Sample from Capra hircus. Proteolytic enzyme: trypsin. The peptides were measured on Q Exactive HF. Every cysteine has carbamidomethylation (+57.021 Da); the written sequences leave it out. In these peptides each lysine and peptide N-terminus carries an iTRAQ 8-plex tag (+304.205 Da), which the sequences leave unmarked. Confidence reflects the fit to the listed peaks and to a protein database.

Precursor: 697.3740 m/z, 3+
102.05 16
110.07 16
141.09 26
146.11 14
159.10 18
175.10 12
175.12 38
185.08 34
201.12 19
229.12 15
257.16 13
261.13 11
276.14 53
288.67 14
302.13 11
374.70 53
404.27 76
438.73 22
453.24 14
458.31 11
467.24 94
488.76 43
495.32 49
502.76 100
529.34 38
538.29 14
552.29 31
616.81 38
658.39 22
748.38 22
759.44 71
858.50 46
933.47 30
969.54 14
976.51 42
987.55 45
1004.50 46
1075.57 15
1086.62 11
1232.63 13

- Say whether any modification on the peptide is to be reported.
  None.

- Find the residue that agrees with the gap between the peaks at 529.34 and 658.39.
  gap=129.05; residue=glutamate (E); residue mass=129.04

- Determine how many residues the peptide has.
  18 residues in total.

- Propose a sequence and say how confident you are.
  RDGDAGGAVEVTEAALVR
ID confidence: secure

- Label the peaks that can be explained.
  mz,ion
502.76,b8++
467.24,b7++
759.44,y7
374.70,b4++
1004.50,b8
858.50,y8
987.55,y9
976.51,a8
175.12,y1
529.34,y5
616.81,b10++
552.29,b9++
933.47,b7
438.73,b6++
658.39,y6
748.38,b4
201.12,VT internal
102.05,immonium E
229.12,VE internal
288.67,b2++
969.54,y9-H2O
1232.63,b10
257.16,y2-NH3
1086.62,y10
302.13,TEA internal
458.31,y4